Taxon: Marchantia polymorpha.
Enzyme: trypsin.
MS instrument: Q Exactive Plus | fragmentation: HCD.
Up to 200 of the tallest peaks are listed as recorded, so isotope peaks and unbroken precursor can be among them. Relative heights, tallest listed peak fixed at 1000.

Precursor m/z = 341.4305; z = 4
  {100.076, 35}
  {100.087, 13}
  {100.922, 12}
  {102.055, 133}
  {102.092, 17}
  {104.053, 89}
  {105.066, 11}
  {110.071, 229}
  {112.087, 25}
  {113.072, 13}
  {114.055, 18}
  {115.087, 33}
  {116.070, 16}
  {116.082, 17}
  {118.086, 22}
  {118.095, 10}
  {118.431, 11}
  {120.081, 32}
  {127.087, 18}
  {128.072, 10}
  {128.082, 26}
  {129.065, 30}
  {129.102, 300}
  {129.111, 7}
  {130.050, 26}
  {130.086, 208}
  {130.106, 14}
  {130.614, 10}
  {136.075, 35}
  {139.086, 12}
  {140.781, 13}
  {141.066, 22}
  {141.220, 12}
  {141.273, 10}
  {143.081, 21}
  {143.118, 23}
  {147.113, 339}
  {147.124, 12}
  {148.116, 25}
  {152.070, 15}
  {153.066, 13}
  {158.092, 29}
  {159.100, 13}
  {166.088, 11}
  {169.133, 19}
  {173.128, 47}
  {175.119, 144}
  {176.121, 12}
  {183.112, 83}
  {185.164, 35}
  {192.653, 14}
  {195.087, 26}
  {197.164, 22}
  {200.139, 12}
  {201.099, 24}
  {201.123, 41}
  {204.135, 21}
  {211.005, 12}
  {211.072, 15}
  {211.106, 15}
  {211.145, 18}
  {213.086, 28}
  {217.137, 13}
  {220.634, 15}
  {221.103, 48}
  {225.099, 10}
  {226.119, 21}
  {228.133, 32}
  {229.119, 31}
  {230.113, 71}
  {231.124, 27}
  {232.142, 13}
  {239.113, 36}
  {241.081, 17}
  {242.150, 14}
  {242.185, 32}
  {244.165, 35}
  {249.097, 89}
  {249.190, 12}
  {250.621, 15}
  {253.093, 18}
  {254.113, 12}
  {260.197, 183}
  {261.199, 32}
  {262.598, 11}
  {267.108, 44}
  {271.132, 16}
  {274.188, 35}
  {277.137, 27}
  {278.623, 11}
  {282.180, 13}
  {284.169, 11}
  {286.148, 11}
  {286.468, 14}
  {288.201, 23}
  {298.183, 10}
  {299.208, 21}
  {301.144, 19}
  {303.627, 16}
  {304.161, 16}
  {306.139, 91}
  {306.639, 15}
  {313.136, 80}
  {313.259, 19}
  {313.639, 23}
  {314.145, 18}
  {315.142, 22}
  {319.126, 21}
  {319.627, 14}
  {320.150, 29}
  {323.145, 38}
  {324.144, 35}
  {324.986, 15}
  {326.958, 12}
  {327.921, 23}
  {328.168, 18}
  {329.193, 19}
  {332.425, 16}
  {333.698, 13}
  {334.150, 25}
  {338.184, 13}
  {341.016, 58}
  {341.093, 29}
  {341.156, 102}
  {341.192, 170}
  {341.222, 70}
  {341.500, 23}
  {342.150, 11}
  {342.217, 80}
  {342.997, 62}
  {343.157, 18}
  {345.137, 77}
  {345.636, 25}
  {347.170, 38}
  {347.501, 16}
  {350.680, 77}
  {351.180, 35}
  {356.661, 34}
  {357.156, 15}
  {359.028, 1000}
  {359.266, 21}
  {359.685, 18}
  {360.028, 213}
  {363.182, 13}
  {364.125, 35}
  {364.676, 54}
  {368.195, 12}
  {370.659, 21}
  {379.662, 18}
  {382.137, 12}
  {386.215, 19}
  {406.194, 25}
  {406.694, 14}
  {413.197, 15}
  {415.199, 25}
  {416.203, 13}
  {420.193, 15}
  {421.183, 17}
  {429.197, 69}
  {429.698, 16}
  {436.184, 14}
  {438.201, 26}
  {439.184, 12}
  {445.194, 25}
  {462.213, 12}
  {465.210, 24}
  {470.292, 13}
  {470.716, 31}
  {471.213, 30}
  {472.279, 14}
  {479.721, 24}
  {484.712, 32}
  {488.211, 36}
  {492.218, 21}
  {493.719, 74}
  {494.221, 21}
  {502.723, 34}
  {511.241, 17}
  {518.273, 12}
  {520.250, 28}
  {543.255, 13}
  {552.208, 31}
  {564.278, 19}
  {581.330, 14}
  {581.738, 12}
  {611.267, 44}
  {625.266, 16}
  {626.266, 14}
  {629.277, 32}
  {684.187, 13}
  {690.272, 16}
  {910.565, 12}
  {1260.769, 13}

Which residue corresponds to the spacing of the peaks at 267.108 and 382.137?
For a gap of 115.029, the match is aspartate (D), with residue mass 115.027.

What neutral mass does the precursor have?
From (m/z − 1.00728) × 4 we get 1361.693 Da.

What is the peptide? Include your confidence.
{"EHDKHVEEVIK": 0.99}

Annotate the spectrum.
mz,ion
147.113,y1
129.102,y1-H2O
110.071,imm(H)
130.086,y1-NH3
260.197,y2
102.055,a1
249.097,b2-H2O
493.719,b8-H2O++
429.197,b7-H2O++
364.676,b6-H2O++
267.108,b2
239.113,a2
324.144,b5++
364.125,b3-H2O
502.723,b8++
242.185,y2-H2O
629.277,b5-H2O
261.199,y2 iso1
438.201,b7++
148.116,y1 iso1
315.142,b5-H2O++
359.266,y3
494.221,b8-H2O++ iso1
492.218,b4-H2O
429.698,b7-H2O++ iso1
470.292,y4-H2O
543.255,b9-H2O++
382.137,b3

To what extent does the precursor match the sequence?
The error is -0.8 ppm relative to the theoretical m/z of 341.4308.

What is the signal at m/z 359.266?
m/z 359.266 corresponds to y3, i.e. the last 3 residues (VIK), charge 1+.

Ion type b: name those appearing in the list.
b2, b3, b5, b7 and b8.